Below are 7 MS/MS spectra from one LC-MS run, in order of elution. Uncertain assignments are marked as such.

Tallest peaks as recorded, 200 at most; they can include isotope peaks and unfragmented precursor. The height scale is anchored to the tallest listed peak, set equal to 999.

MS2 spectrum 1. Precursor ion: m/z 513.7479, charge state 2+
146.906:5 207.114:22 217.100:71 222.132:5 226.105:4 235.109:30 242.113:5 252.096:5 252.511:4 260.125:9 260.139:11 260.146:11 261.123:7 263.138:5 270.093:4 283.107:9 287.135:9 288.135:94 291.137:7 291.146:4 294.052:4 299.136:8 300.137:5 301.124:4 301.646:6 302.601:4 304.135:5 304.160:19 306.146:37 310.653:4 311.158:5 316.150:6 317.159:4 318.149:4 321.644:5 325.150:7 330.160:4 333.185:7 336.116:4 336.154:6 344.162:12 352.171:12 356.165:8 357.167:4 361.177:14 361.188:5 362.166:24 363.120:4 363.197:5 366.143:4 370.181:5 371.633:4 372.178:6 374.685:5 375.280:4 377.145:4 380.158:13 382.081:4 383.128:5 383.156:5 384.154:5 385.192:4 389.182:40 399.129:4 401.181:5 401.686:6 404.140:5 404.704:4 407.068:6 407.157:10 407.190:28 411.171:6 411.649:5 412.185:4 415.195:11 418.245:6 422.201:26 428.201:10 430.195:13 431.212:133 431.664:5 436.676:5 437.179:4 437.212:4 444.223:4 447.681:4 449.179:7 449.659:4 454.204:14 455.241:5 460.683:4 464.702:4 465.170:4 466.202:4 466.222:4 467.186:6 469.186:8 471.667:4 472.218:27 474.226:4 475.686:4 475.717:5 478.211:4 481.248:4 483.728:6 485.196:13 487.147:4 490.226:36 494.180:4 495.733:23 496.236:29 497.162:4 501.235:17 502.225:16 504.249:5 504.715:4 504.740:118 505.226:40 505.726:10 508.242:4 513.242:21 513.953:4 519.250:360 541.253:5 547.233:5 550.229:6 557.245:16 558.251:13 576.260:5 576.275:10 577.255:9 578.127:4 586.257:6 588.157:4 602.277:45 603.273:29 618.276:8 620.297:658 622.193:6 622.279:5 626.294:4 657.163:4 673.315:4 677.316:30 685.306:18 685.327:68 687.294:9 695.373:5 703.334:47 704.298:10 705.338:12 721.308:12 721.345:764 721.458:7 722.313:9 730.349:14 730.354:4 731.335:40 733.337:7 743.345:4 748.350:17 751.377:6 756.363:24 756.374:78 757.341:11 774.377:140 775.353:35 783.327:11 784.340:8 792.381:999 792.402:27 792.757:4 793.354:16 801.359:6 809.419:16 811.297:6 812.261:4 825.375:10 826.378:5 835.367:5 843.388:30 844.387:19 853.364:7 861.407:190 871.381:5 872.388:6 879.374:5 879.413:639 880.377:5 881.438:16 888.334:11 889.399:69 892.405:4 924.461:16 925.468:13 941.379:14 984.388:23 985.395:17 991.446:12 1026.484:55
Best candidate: FSATTSQQ(+0.98)R
How sure: confident
Error: +3.4 ppm
Share of listed intensity explained: 71%
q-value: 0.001
Source protein: TonB-dependent receptor (CCNA_01859, A0A0H3C8C8)
Species: Caulobacter vibrioides
Assigned peaks:
a2	207.11
b2	235.11
y4^2+	260.13
y2-NH3	287.14
b3-H2O	288.14
y5-H2O^2+	301.65
y2	304.16
b3	306.15
y5^2+	310.65
y6-H2O^2+	352.17
y6^2+	361.18
b4-H2O	389.18
b4	407.19
y3-NH3	415.20
b5-H2O	490.23
y4-H2O	501.24
y4-NH3	502.23
prec-H2O^2+	504.74
prec-NH3^2+	505.23
prec-NH3^2+ M+1	505.73
b5	508.24
y4	519.25
b6-H2O	577.26
y5-NH3	603.27
y5	620.30
y6-H2O	703.33
y6	721.35
y7-H2O	774.38
y7-NH3	775.35
y7	792.38
y8-H2O	861.41
y8	879.41
prec	1026.48

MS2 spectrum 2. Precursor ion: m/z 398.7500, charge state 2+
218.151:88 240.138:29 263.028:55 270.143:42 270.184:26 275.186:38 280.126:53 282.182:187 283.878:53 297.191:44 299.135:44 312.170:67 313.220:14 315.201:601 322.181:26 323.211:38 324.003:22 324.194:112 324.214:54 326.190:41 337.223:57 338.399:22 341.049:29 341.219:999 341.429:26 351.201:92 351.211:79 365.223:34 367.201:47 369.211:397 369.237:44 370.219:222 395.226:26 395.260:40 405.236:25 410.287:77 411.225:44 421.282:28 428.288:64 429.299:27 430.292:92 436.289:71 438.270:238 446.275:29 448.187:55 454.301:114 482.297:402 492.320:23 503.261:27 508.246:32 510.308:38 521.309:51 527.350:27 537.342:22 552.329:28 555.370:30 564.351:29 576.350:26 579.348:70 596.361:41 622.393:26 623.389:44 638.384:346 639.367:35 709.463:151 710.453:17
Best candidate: SVT(-18.01)VIPAK
How sure: likely
Not ruled out: S(-18.01)VTVIPAK - unlikely
The doubt is over which residue is modified.
Source protein: TonB-dependent receptor (CCNA_00028, A0A0H3C5S7)
Species: Caulobacter vibrioides
Assigned peaks for the first candidate:
y2	218.15
b3	270.14
int(VT(-18.01)V)	282.18
y6-NH3^2+	297.19
y3	315.20
a4	341.22
b4-H2O	351.20
b4	369.21
int(VT(-18.01)VI)	395.26
y4	428.29
a5	454.30
b5	482.30
y5	527.35
b6	579.35
y7	709.46

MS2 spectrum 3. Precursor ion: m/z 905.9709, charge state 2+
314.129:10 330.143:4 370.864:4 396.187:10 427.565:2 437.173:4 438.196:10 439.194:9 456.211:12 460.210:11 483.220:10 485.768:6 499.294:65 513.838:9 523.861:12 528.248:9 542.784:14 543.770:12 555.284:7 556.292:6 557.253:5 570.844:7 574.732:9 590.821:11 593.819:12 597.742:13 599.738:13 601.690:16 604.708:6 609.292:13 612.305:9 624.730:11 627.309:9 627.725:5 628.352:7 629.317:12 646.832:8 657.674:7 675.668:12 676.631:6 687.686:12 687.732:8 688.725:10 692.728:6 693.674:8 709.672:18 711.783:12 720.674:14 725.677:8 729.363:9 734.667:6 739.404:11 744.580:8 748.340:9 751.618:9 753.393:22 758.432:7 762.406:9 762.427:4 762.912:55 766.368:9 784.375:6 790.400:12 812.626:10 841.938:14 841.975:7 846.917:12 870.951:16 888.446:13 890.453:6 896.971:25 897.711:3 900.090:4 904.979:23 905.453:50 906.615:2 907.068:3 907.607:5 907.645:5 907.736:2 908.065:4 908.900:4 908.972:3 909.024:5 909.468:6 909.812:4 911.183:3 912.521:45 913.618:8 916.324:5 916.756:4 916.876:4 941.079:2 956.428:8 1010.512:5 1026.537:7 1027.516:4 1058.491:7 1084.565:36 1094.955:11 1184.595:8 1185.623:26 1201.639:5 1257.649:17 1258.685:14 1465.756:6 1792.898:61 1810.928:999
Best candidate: ESAPAVATGDGVKEPLNR
How sure: likely
Assigned peaks:
b5-H2O	438.20
b5	456.21
y4	499.29
y10^2+	542.78
b6	555.28
y6-NH3	739.40
y15-H2O^2+	753.39
y15^2+	762.41
b9-H2O	766.37
b9	784.38
prec-H2O^2+	896.97
y8	912.52
b11	956.43
y9-NH3	1010.51
y10	1084.57
y11	1185.62
prec	1810.93

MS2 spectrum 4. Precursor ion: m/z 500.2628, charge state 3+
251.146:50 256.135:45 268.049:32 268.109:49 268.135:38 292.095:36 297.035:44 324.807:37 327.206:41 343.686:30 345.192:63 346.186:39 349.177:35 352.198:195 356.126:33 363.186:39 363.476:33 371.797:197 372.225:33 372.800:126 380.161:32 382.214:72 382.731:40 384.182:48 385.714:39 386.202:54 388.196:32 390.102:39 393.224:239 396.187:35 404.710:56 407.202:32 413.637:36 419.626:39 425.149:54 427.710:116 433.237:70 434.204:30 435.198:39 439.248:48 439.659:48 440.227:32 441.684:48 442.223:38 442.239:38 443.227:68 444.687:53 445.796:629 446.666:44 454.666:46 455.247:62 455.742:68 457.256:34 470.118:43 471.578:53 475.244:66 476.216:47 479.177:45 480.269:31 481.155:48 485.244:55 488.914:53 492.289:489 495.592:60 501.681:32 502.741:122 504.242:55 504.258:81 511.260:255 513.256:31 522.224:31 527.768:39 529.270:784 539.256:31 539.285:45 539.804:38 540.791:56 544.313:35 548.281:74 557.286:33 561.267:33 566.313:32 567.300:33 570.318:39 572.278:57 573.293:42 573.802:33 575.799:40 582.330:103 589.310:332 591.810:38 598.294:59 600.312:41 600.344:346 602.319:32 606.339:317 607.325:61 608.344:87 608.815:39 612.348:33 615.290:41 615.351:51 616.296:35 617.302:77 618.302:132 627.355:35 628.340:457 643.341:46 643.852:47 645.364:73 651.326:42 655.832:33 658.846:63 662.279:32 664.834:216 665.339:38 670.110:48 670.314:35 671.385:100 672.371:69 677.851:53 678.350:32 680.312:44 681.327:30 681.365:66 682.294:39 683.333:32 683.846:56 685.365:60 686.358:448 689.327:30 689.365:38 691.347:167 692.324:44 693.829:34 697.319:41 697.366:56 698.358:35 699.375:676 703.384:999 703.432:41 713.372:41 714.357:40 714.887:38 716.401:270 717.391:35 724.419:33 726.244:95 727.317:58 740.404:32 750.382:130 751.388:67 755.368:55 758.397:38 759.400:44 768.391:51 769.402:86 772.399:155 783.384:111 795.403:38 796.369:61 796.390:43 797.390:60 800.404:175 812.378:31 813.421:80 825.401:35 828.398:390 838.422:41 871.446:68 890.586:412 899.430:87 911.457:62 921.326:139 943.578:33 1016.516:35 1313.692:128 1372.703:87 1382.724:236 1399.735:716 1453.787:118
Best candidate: TRSPSVAN(-17.03)PNVAFR
How sure: possible
Not ruled out: TRSPSVANPN(-17.03)VAFR - unlikely
The doubt is over which residue is modified.
Assigned peaks for the first candidate:
b5-H2O^2+	256.14
y6-NH3^2+	343.69
b3	345.19
y6^2+	352.20
y3	393.22
y8-NH3^2+	427.71
b4	442.24
y4	492.29
b10^2+	504.24
b5-H2O	511.26
b5	529.27
b12^2+	589.31
a6	600.34
y5	606.34
b6	628.34
a7	671.39
b7-H2O	681.37
y6-NH3	686.36
b7	699.38
y6	703.38
y7-NH3	783.38
b8	796.39
y7	800.40
y8	871.45

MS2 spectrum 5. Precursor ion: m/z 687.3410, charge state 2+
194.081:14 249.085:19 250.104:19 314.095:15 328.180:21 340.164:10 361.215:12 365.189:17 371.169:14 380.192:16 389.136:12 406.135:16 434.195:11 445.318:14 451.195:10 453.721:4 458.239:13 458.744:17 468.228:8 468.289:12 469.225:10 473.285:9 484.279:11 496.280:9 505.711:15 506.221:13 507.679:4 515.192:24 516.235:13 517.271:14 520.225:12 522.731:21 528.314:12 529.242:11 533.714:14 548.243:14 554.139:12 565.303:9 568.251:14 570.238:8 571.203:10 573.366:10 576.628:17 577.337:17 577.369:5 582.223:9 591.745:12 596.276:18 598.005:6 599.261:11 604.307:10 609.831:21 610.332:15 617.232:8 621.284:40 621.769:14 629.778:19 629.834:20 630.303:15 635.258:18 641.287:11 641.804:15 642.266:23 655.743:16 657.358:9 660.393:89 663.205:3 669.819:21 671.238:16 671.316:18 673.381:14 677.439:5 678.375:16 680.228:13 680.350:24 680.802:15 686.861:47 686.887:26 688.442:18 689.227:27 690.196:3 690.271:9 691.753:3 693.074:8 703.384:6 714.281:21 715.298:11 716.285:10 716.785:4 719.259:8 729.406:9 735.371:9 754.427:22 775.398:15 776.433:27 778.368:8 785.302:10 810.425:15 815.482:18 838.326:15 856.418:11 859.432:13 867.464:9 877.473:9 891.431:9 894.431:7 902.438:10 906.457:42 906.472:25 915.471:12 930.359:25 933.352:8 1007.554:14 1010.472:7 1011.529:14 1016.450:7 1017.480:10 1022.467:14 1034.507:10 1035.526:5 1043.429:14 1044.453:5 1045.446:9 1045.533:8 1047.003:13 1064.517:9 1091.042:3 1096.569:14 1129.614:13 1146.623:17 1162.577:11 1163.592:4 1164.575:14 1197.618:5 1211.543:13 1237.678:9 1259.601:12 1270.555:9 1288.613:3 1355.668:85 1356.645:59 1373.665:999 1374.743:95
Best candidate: PNQQMDSELIAK
How sure: probable
Error: +1.3 ppm
Share of listed intensity explained: 41%
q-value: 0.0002
Source protein: TonB-dependent receptor (CCNA_00210, A0A0H3C4Q2)
Species: Caulobacter vibrioides
Assigned peaks:
b3	340.16
b4-NH3	451.20
b4	468.23
y5	573.37
b5-NH3	582.22
b5	599.26
y11-NH3^2+	630.30
y6	660.39
b6	714.28
y8	906.46
b8	930.36
y9-NH3	1017.48
y9	1034.51
b9	1043.43
y10	1162.58
y11-NH3	1259.60
prec	1373.67

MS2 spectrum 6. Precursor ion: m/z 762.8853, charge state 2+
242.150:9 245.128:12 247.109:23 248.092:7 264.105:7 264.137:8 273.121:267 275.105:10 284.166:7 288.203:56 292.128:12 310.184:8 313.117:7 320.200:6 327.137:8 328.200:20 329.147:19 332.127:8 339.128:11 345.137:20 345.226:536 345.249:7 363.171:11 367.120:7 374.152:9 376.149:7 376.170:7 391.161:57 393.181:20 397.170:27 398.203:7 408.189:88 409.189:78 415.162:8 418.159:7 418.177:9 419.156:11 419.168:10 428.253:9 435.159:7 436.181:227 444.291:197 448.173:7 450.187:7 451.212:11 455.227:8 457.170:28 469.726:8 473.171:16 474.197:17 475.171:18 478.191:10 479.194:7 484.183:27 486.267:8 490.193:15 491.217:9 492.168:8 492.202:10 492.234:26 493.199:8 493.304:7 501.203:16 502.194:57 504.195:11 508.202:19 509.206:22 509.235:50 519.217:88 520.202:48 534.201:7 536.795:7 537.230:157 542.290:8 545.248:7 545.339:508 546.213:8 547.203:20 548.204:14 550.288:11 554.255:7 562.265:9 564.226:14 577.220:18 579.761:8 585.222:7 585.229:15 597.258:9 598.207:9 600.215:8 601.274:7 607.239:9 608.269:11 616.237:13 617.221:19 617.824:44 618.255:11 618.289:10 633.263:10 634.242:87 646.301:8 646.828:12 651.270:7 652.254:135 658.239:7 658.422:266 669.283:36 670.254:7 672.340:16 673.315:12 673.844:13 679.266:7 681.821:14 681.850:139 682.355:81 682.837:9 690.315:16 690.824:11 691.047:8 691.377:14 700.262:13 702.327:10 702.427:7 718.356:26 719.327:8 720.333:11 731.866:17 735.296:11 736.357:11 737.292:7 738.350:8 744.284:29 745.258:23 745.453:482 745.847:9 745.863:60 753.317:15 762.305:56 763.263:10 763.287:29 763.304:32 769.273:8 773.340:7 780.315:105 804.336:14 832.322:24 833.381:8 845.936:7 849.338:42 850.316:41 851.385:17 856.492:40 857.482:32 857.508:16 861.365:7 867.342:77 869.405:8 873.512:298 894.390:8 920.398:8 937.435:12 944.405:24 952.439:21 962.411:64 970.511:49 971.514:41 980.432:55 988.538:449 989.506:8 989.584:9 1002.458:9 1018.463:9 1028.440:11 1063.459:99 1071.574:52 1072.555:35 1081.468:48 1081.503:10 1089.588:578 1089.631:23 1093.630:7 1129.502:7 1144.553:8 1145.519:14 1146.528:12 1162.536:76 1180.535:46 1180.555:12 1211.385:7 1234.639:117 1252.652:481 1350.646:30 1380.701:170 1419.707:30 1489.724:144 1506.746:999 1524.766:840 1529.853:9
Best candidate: SGQYTDQSLTVGLR
How sure: confident
Error: -1.3 ppm
Share of listed intensity explained: 69%
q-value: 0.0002
Source protein: Outer membrane protein (CCNA_03609, A0A0H3CCM9)
Species: Caulobacter vibrioides
Assigned peaks:
a3	245.13
b3	273.12
y2	288.20
int(QY)	292.13
y3-NH3	328.20
int(TDQ)	345.14
y3	345.23
a4	408.19
b4-H2O	418.18
b4-NH3	419.16
y8-H2O^2+	428.25
b4	436.18
y4	444.29
y9-NH3^2+	486.27
int(QYTD)	508.20
a5	509.24
b5-H2O	519.22
b5-NH3	520.20
b5	537.23
y5	545.34
y11-H2O^2+	617.82
b6-H2O	634.24
b6	652.25
y6	658.42
y12-H2O^2+	681.85
y12-H2O^2+ M+1	682.36
y7	745.45
b7	780.32
b8-H2O	849.34
b8-NH3	850.32
y8-NH3	856.49
b8	867.34
y8	873.51
a9	952.44
b9-H2O	962.41
b9	980.43
y9	988.54
b10-H2O	1063.46
y10-H2O	1071.57
y10-NH3	1072.56
b10	1081.47
y10	1089.59
b11-H2O	1162.54
b11	1180.56
y11-H2O	1234.64
y11	1252.65
b13	1350.65
y12	1380.70
y13-H2O	1419.71
prec	1524.77

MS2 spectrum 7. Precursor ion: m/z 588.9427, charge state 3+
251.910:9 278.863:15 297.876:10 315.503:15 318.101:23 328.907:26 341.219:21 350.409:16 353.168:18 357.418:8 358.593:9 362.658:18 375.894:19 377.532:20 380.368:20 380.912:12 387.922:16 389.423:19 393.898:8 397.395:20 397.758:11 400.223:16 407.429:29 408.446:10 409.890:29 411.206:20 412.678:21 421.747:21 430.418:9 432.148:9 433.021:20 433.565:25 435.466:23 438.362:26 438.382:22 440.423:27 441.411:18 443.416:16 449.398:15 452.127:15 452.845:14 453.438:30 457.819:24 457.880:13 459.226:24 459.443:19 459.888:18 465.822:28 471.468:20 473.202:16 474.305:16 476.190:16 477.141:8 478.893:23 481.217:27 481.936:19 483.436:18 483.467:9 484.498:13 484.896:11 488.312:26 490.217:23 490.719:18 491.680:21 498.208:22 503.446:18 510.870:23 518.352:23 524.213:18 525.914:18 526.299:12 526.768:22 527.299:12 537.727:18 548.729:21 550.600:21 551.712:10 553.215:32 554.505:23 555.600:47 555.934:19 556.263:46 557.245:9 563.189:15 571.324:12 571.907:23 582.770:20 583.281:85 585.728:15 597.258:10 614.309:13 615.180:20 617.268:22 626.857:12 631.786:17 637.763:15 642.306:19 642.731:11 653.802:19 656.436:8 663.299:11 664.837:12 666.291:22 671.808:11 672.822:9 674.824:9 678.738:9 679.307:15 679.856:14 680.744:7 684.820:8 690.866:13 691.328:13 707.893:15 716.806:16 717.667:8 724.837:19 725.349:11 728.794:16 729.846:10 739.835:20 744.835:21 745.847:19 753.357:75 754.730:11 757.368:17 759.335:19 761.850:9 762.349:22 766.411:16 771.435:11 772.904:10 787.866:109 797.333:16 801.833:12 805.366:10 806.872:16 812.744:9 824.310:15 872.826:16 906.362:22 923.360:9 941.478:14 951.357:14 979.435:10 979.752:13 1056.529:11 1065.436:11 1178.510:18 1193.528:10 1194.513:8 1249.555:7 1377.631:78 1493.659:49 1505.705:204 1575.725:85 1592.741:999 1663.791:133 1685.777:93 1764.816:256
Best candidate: unidentified

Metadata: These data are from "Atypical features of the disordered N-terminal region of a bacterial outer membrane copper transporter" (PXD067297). The sample was sourced from Caulobacter vibrioides NA1000. Experimental condition: strain: NA1000; medium: PYE. The protease here was trypsin. Acquisition instrument: timsTOF Pro.